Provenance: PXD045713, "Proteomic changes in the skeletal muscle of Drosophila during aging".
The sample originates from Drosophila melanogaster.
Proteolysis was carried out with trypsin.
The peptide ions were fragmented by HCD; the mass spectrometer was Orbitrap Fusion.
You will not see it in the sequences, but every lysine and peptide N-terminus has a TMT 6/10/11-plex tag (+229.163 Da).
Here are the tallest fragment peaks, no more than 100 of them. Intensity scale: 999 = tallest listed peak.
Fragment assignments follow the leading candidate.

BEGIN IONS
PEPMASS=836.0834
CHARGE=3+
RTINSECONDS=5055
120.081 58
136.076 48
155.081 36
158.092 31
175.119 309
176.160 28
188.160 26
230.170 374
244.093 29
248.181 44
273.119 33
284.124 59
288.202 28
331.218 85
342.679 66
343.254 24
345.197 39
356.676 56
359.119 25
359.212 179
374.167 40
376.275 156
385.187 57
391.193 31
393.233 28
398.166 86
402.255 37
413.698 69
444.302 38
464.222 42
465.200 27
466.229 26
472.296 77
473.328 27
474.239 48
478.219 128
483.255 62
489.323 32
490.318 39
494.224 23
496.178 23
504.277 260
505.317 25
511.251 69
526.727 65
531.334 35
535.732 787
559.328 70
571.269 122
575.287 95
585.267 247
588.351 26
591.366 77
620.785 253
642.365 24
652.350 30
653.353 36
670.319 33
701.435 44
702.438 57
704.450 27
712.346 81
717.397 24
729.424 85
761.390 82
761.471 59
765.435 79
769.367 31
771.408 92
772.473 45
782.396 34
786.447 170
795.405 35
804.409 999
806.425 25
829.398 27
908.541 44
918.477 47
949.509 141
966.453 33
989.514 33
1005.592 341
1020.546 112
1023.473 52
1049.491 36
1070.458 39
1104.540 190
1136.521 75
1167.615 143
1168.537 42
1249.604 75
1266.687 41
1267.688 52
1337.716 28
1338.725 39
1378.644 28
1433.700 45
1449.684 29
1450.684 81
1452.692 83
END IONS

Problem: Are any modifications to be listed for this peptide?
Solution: No.

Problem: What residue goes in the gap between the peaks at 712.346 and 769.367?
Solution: Gap of 57.021 observed, consistent with residue mass 57.021 for glycine (G).

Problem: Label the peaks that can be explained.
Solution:
b8^2+ 535.73
whole tag 230.17
y1 175.12
b10^2+ 620.79
b9^2+ 585.27
y8 786.45
y11 1167.62
y9 949.51
b7^2+ 478.22
y10 1020.55
b3 575.29
y7 729.42
b4 712.35
b6^2+ 413.70
b8-H2O^2+ 526.73
imm(F) 120.08
b5^2+ 385.19
b4^2+ 356.68
y12 M+1 1267.69
imm(Y) 136.08
b2 474.24
y12 1266.69
b8 1070.46
y13 M+1 1338.73
b1 345.20
b11^2+ 670.32
b17^2+ 966.45
b5 769.37
y1-NH3 158.09
int GGE 244.09
y13 1337.72
y2 288.20
int GGED 359.12

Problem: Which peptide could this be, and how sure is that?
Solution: DETHGGEDVAVFAYGPGSSLIR - 0.99

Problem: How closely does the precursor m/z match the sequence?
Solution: That is an error of -2.2 ppm, since the calculated m/z is 836.0852.